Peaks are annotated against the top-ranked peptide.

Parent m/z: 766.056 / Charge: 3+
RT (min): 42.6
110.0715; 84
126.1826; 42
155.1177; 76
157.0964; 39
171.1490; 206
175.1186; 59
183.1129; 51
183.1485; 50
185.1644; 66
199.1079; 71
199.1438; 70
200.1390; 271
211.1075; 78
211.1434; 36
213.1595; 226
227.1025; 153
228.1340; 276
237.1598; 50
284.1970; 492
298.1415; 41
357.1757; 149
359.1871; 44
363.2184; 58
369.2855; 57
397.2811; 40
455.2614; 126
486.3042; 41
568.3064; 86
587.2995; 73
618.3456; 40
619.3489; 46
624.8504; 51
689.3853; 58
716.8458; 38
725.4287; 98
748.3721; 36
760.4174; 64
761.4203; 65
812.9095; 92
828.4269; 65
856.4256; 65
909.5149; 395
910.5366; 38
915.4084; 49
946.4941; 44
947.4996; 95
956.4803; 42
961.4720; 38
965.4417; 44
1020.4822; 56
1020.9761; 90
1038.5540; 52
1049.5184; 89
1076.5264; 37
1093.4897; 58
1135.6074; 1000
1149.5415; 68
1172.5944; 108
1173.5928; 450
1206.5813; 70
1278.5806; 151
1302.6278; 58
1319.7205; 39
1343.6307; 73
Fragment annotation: 175.1186 = y1, 965.4417 = y8, 1093.4897 = y9, 1206.5813 = y10, 1343.6307 = y11, 812.9095 = y14++, 856.4256 = y15++, 956.4803 = y17++, 1049.5184 = y19++, 199.1438 = b2, 171.1490 = a2, 110.0715 = imm(H)
Suggested sequence: VVGESISPALHLQLEETTGC[Carbamidomethyl]R - very likely, 90%
Calculated monoisotopic mass: 2295.1529 Da
Protein: Serine palmitoyltransferase 1 (SPTLC1, Q3MHG1)
Residues: 385-405
Protein's organism: Bos taurus
Precursor neutral mass: 2295.146 Da
Looks chimeric with: VLALPEPSPAAPTLR/2 at m/z 766.44, with 213.1595 = b2, 284.1970 = b3, 397.2811 = b4, 486.3042 = y4, 725.4287 = y7, 909.5149 = y9, 1038.5540 = y10, 1135.6074 = y11

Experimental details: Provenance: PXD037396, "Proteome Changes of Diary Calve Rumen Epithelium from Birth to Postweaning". Sample origin: Bos taurus. Sample details: strain: Holstein; material: rumen epithelium. The proteins had been digested by trypsin. MS2 spectra: HCD, acquired on Q Exactive HF.